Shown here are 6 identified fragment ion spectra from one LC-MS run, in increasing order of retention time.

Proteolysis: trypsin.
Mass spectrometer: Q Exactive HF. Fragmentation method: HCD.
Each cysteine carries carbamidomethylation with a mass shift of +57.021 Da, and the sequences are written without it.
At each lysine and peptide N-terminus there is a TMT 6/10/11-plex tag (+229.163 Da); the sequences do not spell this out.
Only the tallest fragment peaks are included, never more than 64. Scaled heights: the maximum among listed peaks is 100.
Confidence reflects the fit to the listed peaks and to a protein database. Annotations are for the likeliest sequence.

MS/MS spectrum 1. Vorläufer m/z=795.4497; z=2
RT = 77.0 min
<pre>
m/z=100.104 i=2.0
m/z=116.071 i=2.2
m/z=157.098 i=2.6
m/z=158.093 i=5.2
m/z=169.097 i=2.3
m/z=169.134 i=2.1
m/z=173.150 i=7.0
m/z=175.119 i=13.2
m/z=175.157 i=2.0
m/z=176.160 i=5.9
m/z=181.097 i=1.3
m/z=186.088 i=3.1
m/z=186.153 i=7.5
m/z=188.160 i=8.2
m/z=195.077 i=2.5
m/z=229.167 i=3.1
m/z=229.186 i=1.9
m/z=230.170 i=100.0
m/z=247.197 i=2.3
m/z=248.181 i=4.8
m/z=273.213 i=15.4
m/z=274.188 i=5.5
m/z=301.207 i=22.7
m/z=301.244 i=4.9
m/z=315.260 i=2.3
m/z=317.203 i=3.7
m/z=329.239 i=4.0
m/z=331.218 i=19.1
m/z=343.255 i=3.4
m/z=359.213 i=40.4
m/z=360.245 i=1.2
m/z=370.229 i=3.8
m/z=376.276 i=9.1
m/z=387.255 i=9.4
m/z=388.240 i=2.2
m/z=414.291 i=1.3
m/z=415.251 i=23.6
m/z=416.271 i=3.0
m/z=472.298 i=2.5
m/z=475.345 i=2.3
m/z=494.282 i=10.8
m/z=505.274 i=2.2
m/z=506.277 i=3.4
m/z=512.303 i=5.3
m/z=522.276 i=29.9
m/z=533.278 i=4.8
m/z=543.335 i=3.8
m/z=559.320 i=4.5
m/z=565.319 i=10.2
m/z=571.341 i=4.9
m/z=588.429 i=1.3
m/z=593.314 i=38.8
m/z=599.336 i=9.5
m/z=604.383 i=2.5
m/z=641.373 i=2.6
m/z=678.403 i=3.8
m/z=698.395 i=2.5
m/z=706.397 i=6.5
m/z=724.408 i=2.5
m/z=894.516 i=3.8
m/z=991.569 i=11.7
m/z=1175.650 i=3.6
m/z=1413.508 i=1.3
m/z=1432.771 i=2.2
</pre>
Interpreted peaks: 175.119 = y1+, 641.373 = y6+, 698.395 = y7+, 894.516 = y9+, 991.569 = y10+, 1175.650 = y12+, 301.207 = b1+, 415.251 = b2+, 512.303 = b3+, 599.336 = b4+, 158.093 = y1-NH3+, 273.213 = a1+, 387.255 = a2+, 571.341 = a4+, 230.170 = tag ion
Sequences that fit: {"ANPSPPVGPALGQR": "very strong, 99%"}
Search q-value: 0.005; Neutral mass: 1588.885 Da

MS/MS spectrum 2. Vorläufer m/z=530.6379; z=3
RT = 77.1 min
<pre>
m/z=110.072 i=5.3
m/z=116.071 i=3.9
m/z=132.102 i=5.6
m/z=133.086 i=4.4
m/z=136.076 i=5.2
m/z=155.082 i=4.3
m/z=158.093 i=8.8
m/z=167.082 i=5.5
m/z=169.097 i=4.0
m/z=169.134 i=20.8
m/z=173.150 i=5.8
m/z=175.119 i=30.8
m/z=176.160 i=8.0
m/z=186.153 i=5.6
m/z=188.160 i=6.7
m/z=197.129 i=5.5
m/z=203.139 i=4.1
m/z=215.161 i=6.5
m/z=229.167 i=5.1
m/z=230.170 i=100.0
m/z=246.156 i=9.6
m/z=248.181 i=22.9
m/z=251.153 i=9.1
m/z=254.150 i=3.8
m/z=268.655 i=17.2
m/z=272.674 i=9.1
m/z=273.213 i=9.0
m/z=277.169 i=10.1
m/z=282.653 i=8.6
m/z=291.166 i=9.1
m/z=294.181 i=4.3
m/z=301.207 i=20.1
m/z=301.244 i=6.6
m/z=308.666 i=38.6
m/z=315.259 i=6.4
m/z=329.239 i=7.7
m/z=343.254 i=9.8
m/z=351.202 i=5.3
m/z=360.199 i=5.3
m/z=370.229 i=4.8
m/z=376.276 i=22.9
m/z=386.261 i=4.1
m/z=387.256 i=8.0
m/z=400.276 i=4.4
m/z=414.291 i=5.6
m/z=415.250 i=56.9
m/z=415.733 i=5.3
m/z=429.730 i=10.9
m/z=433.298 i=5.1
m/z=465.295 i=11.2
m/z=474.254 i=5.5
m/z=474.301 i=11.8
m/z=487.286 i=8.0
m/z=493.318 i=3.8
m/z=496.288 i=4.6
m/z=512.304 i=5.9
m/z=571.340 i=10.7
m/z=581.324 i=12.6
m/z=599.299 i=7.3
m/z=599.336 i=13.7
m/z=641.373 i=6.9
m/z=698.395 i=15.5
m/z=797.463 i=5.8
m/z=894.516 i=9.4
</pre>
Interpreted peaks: 175.119 = y1+, 360.199 = y3+, 641.373 = y6+, 698.395 = y7+, 797.463 = y8+, 894.516 = y9+, 496.288 = y10++, 301.207 = b1+, 415.250 = b2+, 512.304 = b3+, 599.336 = b4+, 158.093 = y1-NH3+, 581.324 = b4-H2O+, 273.213 = a1+, 387.256 = a2+, 571.340 = a4+, 254.150 = int(PVG), 294.181 = int(PPV), 351.202 = int(PPVG), 230.170 = tag ion
Sequences that fit: {"ANPSPPVGPALGQR": "very strong, 99%"}
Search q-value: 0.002; Neutral mass: 1588.892 Da

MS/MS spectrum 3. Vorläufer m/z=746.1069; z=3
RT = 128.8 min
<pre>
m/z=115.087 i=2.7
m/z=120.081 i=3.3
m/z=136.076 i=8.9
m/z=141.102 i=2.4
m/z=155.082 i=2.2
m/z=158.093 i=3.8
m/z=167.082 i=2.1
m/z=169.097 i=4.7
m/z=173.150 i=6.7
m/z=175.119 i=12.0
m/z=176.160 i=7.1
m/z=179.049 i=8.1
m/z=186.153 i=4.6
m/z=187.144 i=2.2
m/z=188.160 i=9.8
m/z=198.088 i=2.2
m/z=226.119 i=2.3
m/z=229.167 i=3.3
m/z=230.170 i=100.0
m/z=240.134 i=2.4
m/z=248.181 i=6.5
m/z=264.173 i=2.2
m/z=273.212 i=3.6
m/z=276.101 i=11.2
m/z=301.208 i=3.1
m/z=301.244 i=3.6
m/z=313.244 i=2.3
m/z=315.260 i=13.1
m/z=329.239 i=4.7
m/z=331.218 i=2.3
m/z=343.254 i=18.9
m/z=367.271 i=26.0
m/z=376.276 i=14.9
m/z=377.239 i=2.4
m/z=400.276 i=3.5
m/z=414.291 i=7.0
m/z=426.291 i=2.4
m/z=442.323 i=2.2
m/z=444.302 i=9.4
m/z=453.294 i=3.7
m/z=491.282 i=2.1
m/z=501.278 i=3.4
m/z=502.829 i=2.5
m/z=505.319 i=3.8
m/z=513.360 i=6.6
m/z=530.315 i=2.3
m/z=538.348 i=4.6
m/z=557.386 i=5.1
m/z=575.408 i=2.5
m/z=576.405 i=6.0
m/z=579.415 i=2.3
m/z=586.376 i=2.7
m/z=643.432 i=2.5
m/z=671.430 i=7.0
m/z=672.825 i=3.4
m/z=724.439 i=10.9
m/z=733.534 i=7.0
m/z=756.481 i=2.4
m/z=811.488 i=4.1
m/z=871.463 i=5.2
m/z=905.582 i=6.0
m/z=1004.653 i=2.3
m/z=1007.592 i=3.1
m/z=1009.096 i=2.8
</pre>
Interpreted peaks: 376.276 = y1+, 733.534 = y2+, 367.271 = y2++, 905.582 = y4+, 453.294 = y4++, 1004.653 = y5+, 502.829 = y5++, 538.348 = y6++, 343.254 = b1+, 444.302 = b2+, 557.386 = b3+, 671.430 = b4+, 426.291 = b2-H2O+, 811.488 = b6-CH4SO+, 315.260 = a1+, 643.432 = a4+, 724.439 = prec-CH4SO+++, 530.315 = int(GDK), 230.170 = tag ion
Sequences that fit: {"ITLNM(ox)GVGEAVGDKK isolated at M+1": "very strong, 99%"}
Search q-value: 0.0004; Neutral mass: 2235.299 Da (M+1 peak)

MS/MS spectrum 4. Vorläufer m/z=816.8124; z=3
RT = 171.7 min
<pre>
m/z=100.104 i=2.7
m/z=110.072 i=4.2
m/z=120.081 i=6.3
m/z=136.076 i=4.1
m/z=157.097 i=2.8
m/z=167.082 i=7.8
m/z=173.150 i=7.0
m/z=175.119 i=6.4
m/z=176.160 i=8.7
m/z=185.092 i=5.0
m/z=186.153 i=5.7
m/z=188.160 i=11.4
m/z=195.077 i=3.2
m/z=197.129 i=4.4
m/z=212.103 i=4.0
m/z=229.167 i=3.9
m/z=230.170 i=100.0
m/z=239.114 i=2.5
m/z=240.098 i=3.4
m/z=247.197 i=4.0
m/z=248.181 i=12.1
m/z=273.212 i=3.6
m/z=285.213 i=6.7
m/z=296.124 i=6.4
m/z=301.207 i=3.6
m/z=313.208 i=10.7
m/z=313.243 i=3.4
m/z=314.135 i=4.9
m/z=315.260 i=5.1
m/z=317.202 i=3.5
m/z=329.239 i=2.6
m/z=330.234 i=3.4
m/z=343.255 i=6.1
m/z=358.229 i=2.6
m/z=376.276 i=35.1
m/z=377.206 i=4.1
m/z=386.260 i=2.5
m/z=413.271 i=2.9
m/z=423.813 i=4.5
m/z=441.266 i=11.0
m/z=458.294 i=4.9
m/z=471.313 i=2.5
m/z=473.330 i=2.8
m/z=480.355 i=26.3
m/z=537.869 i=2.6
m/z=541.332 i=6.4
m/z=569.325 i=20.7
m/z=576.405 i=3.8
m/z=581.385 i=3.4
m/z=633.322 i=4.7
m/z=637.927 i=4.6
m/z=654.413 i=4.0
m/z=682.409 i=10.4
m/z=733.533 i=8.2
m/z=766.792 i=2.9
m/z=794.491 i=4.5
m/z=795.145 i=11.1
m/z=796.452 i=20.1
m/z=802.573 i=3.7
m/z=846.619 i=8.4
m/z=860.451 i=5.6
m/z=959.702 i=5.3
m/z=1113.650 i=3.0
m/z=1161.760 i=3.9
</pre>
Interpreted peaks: 376.276 = y1+, 733.533 = y2+, 846.619 = y3+, 423.813 = y3++, 959.702 = y4+, 480.355 = y4++, 537.869 = y5++, 1161.760 = y6+, 581.385 = y6++, 637.927 = y7++, 794.491 = y10++, 377.206 = b1+, 633.322 = b3+, 860.451 = b5+, 441.266 = b2-CH4SO+, 569.325 = b3-CH4SO+, 682.409 = b4-CH4SO+, 796.452 = b5-CH4SO+, 795.145 = prec-CH4SO+++, 296.124 = int(PSE-H2O), 314.135 = int(PSE), 230.170 = tag ion
Sequences that fit: {"M(ox)QQLNPSEISDIIKK isolated at M+1": "very strong, 99%"}
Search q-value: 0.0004; Neutral mass: 2447.415 Da (M+1 peak)

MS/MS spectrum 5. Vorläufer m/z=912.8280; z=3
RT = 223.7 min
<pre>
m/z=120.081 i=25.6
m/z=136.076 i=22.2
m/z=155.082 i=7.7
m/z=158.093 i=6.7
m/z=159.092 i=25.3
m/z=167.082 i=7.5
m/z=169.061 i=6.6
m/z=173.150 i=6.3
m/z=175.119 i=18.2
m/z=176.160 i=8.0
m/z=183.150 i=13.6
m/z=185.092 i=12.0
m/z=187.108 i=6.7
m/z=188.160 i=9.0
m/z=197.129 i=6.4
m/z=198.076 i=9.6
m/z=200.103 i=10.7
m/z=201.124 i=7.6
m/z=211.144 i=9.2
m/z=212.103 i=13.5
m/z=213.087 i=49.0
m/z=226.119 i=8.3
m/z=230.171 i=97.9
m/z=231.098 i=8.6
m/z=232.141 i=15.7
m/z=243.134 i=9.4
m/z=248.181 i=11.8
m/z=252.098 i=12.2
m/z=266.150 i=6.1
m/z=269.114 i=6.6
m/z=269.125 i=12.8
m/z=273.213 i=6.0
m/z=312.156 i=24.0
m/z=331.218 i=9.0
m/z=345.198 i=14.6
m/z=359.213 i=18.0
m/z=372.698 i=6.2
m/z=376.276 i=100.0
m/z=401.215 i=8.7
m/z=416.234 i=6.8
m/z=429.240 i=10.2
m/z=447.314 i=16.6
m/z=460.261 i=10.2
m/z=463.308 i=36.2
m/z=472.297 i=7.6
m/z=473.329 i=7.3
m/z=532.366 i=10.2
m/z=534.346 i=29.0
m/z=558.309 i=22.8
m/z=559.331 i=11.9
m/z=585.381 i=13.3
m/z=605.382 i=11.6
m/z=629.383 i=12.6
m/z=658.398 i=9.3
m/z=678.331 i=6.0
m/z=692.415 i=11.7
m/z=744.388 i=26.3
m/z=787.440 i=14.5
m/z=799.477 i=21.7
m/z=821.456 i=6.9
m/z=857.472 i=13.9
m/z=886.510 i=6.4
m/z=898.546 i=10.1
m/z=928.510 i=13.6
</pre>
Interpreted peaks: 376.276 = y1+, 463.308 = y2+, 534.346 = y3+, 605.382 = y4+, 692.415 = y5+, 821.456 = y6+, 345.198 = b1+, 558.309 = b3+, 744.388 = b4+, 857.472 = b5+, 928.510 = b6+, 312.156 = int(PDV), 136.076 = immonium Y, 159.092 = immonium W, 230.171 = tag ion
Sequences that fit: {"DVNWLAQGTIYPDVIESAASK isolated at M+1": "very strong, 98%"}
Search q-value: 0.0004; Neutral mass: 2735.462 Da (M+1 peak)

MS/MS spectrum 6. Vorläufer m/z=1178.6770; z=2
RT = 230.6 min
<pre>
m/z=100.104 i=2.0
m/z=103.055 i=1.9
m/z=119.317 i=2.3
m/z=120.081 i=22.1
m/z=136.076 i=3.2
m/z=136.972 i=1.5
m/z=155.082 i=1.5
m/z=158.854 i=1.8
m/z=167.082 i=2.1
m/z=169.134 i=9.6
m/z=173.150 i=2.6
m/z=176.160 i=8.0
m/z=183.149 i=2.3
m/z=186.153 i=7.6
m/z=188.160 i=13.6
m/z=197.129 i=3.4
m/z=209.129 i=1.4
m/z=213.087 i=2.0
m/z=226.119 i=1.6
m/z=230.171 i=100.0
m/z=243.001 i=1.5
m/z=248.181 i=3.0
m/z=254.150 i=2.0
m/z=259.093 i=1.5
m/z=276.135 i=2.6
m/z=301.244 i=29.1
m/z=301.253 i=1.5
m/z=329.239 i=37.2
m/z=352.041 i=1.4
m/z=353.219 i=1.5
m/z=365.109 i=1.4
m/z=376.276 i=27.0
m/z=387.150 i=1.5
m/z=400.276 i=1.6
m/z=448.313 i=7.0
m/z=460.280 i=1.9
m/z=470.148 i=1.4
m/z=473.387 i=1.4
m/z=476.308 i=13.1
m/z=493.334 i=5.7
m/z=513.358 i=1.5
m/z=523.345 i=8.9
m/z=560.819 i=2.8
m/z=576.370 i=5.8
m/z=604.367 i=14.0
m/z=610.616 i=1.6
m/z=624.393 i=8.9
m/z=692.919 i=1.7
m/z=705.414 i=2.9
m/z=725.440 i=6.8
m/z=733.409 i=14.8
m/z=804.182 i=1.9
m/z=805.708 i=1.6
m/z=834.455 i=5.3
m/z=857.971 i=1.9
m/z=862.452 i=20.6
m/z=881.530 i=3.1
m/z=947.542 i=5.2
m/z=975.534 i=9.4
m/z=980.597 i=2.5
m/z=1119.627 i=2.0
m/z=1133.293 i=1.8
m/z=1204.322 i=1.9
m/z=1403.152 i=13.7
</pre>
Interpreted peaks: 376.276 = y1+, 523.345 = y2+, 624.393 = y3+, 725.440 = y4+, 881.530 = y6+, 980.597 = y7+, 329.239 = b1+, 476.308 = b2+, 604.367 = b3+, 733.409 = b4+, 862.452 = b5+, 975.534 = b6+, 301.244 = a1+, 448.313 = a2+, 576.370 = a3+, 705.414 = a4+, 834.455 = a5+, 947.542 = a6+, 155.082 = int(GP), 169.134 = int(PV-CO), 197.129 = int(PV), 254.150 = int(GPV), 259.093 = int(EE), 276.135 = int(FQ), 353.219 = int(GPVV), 387.150 = int(QEE), 120.081 = immonium F, 230.171 = tag ion
Sequences that fit: {"VFQEEIFGPVVGVTTFK isolated at M+1": "very strong, 99%"}
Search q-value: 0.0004; Neutral mass: 2355.339 Da (M+1 peak)